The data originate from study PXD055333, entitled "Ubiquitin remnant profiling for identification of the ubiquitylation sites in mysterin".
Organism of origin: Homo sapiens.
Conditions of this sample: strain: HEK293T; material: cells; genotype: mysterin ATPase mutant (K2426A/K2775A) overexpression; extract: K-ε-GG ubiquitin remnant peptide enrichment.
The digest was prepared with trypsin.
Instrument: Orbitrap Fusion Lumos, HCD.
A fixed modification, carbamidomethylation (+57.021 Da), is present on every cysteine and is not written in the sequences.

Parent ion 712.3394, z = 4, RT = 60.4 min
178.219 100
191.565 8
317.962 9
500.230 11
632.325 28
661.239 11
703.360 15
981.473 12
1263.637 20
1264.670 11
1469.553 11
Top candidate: LAEDAPNFDGPAAEGQPGQK[+114.0429]QSTTFR
P(correct): 0.60
Also possible: n/a
Measured neutral mass: 2845.328 Da
Matched peaks: 500.230 b5; 632.325 y10++; 1263.637 y10